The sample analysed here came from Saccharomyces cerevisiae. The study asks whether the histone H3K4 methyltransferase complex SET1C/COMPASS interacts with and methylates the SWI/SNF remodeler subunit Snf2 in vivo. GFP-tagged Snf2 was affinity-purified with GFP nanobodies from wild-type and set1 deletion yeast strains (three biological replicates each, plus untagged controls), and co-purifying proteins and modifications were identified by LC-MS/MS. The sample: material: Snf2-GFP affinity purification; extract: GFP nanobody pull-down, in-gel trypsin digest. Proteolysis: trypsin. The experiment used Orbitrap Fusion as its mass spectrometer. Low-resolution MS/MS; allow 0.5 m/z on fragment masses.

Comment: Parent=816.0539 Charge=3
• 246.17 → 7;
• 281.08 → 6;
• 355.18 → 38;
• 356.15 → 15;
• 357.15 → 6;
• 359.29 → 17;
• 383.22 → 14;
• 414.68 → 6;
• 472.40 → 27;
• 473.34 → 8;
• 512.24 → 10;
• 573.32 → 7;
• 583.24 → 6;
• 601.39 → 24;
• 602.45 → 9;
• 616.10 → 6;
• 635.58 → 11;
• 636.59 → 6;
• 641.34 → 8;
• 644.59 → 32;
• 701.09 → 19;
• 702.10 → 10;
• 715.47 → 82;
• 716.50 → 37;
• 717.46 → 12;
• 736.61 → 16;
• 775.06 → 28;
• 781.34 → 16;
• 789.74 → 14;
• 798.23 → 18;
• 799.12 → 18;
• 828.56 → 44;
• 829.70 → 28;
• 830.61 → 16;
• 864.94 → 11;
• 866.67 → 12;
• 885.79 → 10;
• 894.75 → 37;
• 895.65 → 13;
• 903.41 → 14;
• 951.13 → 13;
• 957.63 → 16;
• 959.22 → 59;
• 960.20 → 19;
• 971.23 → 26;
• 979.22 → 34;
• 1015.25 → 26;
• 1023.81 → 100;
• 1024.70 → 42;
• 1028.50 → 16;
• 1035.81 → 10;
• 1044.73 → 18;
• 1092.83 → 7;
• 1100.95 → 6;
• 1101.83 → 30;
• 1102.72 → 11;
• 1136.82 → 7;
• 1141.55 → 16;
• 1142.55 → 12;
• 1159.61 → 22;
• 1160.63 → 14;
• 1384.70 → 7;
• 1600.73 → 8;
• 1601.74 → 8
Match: ES[+27.9949]GVEEEEELKDSEINEILAR (80%)
Neutral mass: 2445.140 Da
Marked peaks: 246.17 y2 +AR, 359.29 y3 +L, 472.40 y4 +I, 601.39 y5 +E, 715.47 y6 +N, 828.56 y7 +I, 414.68 y7++, 957.63 y8 +E, 701.09 y12++, 894.75 y15++ +EEE, 959.22 y16++ +E, 1023.81 y17++ +E, 1101.83 y19++ +GV, 866.67 b15++, 1100.95 b19++, 1136.82 b20++ +A, 383.22 b4-H2O, 512.24 b5-H2O, 641.34 b6-H2O, 1028.50 b9-H2O, 1141.55 b10-H2O, 1384.70 b12-H2O, 1600.73 b14-H2O, 979.22 b17-H2O++, 635.58 b11-H2O++ or y11-H2O++, 644.59 y11++ or b11++, 1044.73 b18++ or y9, 1159.61 y10 or b10, 473.34 y4 isotope, 602.45 y5 isotope, 716.50 y6 isotope, 829.70 y7 isotope, 1142.55 b10-H2O isotope, 1601.74 b14-H2O isotope